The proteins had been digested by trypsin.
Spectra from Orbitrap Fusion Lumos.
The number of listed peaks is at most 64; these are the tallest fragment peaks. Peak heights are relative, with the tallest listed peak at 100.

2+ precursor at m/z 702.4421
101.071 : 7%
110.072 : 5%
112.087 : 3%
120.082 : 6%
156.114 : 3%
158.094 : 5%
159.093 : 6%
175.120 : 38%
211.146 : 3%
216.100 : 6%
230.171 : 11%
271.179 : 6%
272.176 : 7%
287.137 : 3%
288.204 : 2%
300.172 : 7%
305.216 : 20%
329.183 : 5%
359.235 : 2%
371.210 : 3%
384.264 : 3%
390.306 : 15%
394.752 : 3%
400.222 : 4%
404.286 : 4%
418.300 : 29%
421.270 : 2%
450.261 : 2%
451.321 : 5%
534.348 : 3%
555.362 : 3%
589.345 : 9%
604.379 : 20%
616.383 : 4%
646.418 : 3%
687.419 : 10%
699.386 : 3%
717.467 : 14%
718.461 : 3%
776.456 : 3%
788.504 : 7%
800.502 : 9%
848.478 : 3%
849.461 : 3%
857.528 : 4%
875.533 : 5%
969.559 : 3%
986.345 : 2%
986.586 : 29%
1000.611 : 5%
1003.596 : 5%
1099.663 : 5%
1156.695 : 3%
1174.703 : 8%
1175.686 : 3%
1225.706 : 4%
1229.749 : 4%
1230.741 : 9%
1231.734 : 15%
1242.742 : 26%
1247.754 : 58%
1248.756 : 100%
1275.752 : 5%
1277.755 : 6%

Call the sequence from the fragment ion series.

The neutral mass calculated from the precursor m/z 702.4421 and charge 2+ is 1402.870 Da.

y series, read from the C-terminus, starting from water plus a proton (19.018):
y1 175.120: +156.102 = R
y2 288.204: +113.084 = L/I
y 616.383: +328.179 = a gap, not read here
y 687.419: +71.036 = A
y 800.502: +113.083 = L/I
y 986.586: +186.084 = W
Beyond the last y ion, up to the whole peptide (MH+): 417.29 = L/I with the terminal +304.21

b ladder, starting at 1.007 for a proton, read from the N-terminus:
b1 418.300: +417.293 = L/I with the terminal +304.21
b2 604.379: +186.079 = W
b3 717.467: +113.088 = L/I
b4 788.504: +71.037 = A
b5 875.533: +87.029 = S
b6 1003.596: +128.063 = Q
b8 1229.749: +226.153 = a mass that would fit L/I + L/I
MH+ less water exceeds the last b ion by 156.12, corresponding to R

Joining the ladders at b 1003.596 and y 288.204: 113.08 = L/I

(+304.21)-IWIASQLLR is the matched peptide, and its calculated mass is 1402.862 Da. Note that the steps do not separate L from I.

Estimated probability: 0.99
Labelled peaks: 101.071 -> Imm-Q; 112.087 -> Imm-R-NH3; 158.094 -> y1-NH3; 159.093 -> Imm-W; 175.120 -> y1; 271.179 -> y2-NH3; 287.137 -> int ASQ; 288.204 -> y2; 305.216 -> tag ion; 329.183 -> int SQL; 371.210 -> int WIA; 384.264 -> y3-NH3; 390.306 -> a1; 400.222 -> int IASQ; 418.300 -> b1; 604.379 -> b2; 616.383 -> y5; 687.419 -> y6; 717.467 -> b3; 788.504 -> b4; 800.502 -> y7; 857.528 -> b5-H2O; 875.533 -> b5; 969.559 -> y8-NH3; 986.586 -> y8; 1003.596 -> b6; 1099.663 -> b7-NH3; 1229.749 -> b8